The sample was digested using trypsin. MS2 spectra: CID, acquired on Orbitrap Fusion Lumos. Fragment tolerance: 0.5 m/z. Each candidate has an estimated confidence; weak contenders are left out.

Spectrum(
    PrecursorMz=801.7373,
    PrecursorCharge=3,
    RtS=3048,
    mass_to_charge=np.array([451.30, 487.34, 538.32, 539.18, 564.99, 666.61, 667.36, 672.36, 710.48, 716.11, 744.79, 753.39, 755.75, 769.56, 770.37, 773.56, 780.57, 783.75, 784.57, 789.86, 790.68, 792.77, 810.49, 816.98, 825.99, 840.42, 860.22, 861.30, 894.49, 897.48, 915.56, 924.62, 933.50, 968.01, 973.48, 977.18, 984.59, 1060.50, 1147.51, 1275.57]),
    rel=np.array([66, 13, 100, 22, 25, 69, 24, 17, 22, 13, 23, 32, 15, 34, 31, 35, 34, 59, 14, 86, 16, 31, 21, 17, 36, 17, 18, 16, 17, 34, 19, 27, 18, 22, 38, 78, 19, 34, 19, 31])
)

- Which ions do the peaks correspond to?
  451.30: y1 +K[+304.2071]
538.32: y2 +S
753.39: y4 +SQ
840.42: y5 +S
897.48: y6 +G
984.59: y7 +S
564.99: y9++ +GS
672.36: y11++ +SQ
716.11: y12++ +S
810.49: b5
973.48: b6 +Y
1060.50: b7 +S
1147.51: b8 +S
1275.57: b9 +Q
710.48: b11++ +GS
825.99: b14++ +SGS
933.50: b16++ +SQ
977.18: b17++ +S
744.79: b12-H2O++
773.56: b13-H2O++
816.98: b14-H2O++
924.62: b16-H2O++
968.01: b17-H2O++
487.34: b2-H2O or b6++
666.61: b10++ or y3
539.18: y2 13C

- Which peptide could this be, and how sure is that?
  1) [+304.2071]-LSSSMYSSQGSSGSSQSK[+304.2071] [0.99]